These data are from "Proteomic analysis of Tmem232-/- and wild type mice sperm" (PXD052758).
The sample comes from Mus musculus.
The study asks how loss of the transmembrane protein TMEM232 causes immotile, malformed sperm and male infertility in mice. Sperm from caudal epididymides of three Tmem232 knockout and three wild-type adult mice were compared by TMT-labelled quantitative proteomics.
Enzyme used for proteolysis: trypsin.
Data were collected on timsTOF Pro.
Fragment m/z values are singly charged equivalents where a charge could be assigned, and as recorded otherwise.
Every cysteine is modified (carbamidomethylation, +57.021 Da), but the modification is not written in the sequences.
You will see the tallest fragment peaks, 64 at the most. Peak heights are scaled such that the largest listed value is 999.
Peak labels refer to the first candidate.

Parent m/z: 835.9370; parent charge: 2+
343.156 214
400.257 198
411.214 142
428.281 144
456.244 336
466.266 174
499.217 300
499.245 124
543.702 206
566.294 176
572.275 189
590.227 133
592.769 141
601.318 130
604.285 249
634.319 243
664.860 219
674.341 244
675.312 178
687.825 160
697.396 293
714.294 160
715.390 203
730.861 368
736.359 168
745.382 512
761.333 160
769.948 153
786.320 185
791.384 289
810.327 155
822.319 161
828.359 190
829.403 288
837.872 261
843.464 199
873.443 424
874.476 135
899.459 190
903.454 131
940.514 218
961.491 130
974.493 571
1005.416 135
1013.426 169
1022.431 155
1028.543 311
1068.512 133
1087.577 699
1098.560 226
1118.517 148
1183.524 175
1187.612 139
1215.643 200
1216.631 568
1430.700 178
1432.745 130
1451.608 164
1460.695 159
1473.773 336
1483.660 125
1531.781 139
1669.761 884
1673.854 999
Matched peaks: 674.341 is y5, 745.382 is y6 +A, 873.443 is y7 +Q, 974.493 is y8 +T, 1087.577 is y9 +L, 1215.643 is y10 +Q, 664.860 is y11^2 +I, 343.156 is b3 +VDQ, 456.244 is b4 +I, 697.396 is b6 +QL, 566.294 is b5-H2O
Proposed peptides: {"VDQIQLTQAQLEER": 0.99}
Modified residues: none
Elemental formula: C70H119N21O26
Calculated monoisotopic mass: 1669.8635 Da
Precursor error: -2.4 ppm
Matched intensity: 25%
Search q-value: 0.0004
Source protein: Caveolae-associated protein 1 (Cavin1, O54724)
Protein's organism: Mus musculus
Observed mass: 1669.859 Da
Specificity: one end was not made by the enzyme